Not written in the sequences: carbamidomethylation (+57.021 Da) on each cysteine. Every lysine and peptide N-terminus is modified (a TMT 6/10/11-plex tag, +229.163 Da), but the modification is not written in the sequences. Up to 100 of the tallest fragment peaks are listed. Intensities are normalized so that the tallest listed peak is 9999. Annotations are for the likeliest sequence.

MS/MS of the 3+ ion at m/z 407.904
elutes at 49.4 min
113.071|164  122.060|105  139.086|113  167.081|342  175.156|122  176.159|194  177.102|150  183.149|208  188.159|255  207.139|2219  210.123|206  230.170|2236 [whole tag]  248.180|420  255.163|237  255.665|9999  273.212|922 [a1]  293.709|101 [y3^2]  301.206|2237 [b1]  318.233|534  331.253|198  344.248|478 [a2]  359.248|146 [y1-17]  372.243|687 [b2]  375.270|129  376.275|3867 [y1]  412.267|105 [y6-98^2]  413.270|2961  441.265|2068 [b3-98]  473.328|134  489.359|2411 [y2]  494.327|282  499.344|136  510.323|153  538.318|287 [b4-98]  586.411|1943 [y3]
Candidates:
* AAS(+79.97)PPLK [0.99]
Modified residues: phosphorylation on S3
Theoretical neutral mass: 1220.6936 Da
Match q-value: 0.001
Organism: Homo sapiens
Neutral mass: 1220.690 Da
Residues whose order the peaks leave open: S3-P4

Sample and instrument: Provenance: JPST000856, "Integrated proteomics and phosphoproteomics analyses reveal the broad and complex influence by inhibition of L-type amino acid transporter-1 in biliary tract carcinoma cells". The sample derives from Homo sapiens. Digestion: trypsin. MS/MS acquired on Q Exactive.